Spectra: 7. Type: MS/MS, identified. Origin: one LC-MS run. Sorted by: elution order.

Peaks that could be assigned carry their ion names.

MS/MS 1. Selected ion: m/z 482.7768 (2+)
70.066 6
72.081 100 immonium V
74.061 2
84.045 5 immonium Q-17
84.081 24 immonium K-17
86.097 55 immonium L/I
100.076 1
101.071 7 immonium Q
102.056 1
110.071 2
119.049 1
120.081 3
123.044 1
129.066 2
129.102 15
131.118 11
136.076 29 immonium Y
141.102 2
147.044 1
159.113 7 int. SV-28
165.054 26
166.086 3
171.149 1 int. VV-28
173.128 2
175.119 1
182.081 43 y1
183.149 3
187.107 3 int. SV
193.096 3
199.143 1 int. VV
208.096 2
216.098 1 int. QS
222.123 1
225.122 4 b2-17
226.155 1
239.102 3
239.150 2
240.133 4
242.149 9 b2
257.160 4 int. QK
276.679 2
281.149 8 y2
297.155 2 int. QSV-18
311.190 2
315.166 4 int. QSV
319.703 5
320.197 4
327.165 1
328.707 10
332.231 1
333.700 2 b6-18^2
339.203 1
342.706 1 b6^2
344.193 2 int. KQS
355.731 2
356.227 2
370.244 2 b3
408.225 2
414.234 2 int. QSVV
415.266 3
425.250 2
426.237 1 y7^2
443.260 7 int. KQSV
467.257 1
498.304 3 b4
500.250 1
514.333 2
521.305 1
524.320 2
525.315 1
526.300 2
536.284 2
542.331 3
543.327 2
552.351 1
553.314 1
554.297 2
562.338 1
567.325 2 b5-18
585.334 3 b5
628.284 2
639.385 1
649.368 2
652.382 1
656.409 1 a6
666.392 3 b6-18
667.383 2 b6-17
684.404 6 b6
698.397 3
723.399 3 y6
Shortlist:
1. LQKQSVVY 0.99

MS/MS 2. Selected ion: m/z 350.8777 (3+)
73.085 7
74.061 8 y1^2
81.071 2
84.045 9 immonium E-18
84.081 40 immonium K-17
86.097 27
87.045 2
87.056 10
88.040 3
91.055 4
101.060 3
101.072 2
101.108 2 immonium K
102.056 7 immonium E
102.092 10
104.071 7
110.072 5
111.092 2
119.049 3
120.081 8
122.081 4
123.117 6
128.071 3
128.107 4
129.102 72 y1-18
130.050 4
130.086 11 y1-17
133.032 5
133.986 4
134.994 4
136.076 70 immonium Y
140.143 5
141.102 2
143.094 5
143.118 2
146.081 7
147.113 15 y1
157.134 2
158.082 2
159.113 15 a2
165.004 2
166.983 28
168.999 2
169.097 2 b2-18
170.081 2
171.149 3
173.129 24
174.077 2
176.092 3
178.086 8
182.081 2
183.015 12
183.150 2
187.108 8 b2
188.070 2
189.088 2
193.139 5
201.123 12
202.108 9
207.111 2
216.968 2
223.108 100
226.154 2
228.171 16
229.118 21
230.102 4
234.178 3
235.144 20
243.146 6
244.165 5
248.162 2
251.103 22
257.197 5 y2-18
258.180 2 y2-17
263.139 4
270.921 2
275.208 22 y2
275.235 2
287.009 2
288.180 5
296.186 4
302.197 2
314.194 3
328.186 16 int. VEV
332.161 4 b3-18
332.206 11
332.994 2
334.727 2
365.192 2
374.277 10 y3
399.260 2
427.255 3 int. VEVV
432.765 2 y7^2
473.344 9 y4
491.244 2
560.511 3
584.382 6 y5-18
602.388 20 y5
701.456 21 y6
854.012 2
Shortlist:
1. VSYVEVVKK 0.99

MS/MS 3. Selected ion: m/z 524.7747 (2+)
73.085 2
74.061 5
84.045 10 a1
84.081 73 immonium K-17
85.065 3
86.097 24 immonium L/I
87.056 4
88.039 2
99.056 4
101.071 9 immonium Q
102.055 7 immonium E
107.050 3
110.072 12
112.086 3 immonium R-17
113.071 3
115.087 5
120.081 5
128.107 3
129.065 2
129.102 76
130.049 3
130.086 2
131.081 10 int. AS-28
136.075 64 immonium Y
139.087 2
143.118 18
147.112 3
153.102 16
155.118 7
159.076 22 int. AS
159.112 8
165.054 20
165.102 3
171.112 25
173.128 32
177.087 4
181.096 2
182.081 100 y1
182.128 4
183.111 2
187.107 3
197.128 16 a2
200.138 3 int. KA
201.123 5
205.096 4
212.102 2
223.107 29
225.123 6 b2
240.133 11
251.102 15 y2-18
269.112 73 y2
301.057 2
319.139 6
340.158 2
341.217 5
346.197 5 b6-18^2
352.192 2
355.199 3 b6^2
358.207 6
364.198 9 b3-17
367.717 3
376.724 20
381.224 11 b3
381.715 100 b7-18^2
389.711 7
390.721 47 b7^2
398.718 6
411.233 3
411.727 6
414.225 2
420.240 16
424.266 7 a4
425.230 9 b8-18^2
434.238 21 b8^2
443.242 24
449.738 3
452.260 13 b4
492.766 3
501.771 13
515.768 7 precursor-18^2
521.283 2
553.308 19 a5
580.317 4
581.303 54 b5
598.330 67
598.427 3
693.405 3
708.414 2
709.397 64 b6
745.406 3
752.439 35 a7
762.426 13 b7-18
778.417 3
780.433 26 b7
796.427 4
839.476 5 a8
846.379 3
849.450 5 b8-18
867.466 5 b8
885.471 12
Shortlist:
1. [-17.0265]-QLRAEKASY 0.99

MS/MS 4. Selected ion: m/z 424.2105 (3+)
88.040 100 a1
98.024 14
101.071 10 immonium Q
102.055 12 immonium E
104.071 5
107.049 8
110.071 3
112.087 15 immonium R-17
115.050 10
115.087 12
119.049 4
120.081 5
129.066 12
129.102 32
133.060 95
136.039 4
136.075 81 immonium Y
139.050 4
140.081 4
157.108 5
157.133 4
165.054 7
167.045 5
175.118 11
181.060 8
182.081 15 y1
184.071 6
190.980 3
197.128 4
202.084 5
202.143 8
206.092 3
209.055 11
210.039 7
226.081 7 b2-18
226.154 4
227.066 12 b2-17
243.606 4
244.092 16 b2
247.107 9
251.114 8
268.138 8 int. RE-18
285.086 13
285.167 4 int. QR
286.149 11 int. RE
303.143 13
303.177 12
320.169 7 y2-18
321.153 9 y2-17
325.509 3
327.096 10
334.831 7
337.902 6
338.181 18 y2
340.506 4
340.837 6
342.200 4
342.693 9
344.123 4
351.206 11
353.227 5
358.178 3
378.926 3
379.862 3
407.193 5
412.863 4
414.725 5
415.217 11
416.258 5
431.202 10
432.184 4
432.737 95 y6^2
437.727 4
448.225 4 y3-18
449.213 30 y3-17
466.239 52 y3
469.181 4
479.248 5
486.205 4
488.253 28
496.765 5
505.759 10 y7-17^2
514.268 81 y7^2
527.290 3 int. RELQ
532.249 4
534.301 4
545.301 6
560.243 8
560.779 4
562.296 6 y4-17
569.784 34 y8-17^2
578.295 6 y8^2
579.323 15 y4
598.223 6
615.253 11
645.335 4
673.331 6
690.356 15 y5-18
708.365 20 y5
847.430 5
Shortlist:
1. DQYRELQRY 0.99

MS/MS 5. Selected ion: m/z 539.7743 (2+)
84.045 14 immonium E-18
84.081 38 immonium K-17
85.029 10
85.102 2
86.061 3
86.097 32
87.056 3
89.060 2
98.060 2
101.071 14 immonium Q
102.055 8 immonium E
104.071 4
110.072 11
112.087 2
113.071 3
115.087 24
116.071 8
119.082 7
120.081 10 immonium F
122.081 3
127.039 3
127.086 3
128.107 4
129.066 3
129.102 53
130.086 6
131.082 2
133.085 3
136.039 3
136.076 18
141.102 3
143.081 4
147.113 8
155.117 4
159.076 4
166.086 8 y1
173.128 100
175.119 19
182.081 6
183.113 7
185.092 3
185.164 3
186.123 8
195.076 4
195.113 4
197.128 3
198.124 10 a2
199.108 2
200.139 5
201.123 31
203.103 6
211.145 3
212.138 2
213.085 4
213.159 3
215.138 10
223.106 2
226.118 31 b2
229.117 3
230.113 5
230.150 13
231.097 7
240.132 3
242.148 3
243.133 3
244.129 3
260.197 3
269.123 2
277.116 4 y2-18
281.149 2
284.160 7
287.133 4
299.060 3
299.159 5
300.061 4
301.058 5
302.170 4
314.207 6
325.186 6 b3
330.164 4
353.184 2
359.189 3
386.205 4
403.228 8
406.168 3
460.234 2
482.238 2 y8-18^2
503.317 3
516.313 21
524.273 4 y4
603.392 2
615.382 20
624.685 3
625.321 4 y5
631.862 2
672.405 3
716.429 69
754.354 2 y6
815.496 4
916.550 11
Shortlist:
1. PQVETKTEF 0.90

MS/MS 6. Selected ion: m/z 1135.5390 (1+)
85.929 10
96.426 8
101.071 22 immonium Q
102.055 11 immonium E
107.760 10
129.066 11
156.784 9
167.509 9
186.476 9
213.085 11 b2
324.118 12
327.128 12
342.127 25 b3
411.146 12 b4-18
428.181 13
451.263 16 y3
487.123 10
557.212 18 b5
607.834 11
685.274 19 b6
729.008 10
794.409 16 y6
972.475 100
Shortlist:
1. [-17.0265]-QTESQQIRY 0.99

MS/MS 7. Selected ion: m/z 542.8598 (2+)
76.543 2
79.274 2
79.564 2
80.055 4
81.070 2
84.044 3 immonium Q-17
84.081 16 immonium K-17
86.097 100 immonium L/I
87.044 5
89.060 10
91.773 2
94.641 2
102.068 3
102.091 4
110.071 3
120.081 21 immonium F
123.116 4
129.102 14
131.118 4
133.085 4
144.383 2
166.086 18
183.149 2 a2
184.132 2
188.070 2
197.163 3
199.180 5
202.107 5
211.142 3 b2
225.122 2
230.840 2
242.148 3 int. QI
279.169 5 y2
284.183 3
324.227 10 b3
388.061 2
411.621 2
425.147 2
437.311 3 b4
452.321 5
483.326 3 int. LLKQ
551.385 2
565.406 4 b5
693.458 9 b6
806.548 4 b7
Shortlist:
1. PILLKQIFI 0.85
2. LQKPLLILF 0.10
Another sequence also explains some of the peaks.

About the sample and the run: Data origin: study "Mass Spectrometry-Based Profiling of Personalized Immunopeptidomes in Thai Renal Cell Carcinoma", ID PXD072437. Sample source (organism): Homo sapiens. Immunopeptidomes of renal cell carcinoma tumours from 13 patients were profiled to find tumour-specific HLA class I ligands and neoantigens. Patient exome sequencing gave personalised protein databases. Peptides were identified by database search and de novo sequencing, and each tumour's peptides were fractionated and run as a fraction series. Sample conditions: material: kidney tumour tissue; clinical group: renal cell carcinoma; extract: HLA class I immunopeptides (W6/32 immunoprecipitation); fraction: 11. No protease was used to prepare these peptides. What were the spectra measured on? Q Exactive HF.